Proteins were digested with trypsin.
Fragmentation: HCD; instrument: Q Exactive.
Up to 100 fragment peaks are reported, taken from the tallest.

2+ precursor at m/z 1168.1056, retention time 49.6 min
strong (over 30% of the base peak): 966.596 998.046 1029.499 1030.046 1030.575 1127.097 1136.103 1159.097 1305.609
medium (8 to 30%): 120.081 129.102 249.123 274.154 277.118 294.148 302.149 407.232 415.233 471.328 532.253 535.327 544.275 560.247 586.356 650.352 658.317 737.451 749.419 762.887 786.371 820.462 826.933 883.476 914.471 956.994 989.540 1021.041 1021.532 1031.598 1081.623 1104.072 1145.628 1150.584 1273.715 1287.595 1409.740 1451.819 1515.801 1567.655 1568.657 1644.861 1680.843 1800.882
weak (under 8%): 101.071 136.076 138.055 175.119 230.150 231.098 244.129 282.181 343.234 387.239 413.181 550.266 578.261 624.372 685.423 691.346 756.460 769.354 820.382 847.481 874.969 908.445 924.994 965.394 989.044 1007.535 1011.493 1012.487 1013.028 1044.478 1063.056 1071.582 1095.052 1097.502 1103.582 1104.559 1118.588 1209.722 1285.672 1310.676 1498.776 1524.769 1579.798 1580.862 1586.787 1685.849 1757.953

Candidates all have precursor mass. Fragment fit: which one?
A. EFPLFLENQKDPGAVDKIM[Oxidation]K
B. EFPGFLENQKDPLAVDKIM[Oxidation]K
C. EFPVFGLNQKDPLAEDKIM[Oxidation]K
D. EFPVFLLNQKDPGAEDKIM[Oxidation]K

The peptide is EFPGFLENQKDPLAVDKIM[Oxidation]K (B).

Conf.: 0.99
Labelled peaks:
mz,ion
294.148,y(2)
407.232,y(3)
535.327,y(4)
650.352,y(5)
749.419,y(6)
820.462,y(7)
1145.628,y(10)
1273.715,y(11)
1644.861,y(14)
1757.953,y(15)
1030.046,y(18)^2
1103.582,y(19)^2
277.118,b(2)
578.261,b(5)
691.346,b(6)
820.382,b(7)
1305.609,b(11)
1586.787,b(14)
1685.849,b(15)
1800.882,b(16)
1021.532,b(18)^2
1095.052,b(19)^2
129.102,y(1)-H2O
230.150,y(2)-CH4SO
343.234,y(3)-CH4SO
471.328,y(4)-CH4SO
586.356,y(5)-CH4SO
685.423,y(6)-CH4SO
756.460,y(7)-CH4SO
966.596,y(9)-CH4SO
1081.623,y(10)-CH4SO
1209.722,y(11)-CH4SO
1451.819,y(13)-CH4SO
1580.862,y(14)-CH4SO
998.046,y(18)-CH4SO^2
1021.041,y(18)-H2O^2
1071.582,y(19)-CH4SO^2
413.181,b(4)-H2O
560.247,b(5)-H2O
1044.478,b(9)-H2O
1287.595,b(11)-H2O
1013.028,b(18)-NH3^2
249.123,a(2)
550.266,a(5)
1136.103,p-CH4SO^2
1159.097,p-H2O^2
282.181,int. PLA
302.149,int. FPG
415.233,int. PGFL
544.275,int. PGFLE
624.372,int. PLAVDK
658.317,int. PGFLEN
101.071,imm Q
120.081,imm F